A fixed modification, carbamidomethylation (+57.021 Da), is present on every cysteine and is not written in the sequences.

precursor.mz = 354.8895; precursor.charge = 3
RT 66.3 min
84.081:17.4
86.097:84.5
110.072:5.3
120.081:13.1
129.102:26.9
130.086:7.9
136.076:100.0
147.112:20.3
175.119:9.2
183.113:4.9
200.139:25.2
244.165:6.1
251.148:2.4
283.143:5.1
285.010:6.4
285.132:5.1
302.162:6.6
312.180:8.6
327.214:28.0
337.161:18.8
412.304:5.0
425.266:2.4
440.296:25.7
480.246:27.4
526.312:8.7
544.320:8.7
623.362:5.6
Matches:
#1 RAVLPTLHR, 99%
Formula: C47H83N17O11
Matched intensity: 38%
Source protein: Uncharacterized protein (PP_0020, Q88RV9)
Neutral mass: 1061.647 Da
Interpreted peaks: imm. L/I (86.10), b3+ (327.21), b4+ (440.30), y1+ (175.12), y4+ (526.31), y2+ (312.18), y5+ (623.36), imm. H (110.07), a4+ (412.30), y3+ (425.27)

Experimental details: Sample organism: Pseudomonas putida KT2440. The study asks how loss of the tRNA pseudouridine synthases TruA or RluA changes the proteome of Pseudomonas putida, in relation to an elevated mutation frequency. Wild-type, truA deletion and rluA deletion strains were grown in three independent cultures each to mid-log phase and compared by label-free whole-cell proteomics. Conditions of this sample: strain: PaW85 (KT2440 isogenic); material: whole cells; genotype: rluA deletion; medium: M9 glucose + casamino acids; time: mid-log phase. The peptides come from proteins digested with trypsin. Mass spectrometer: LTQ Orbitrap XL.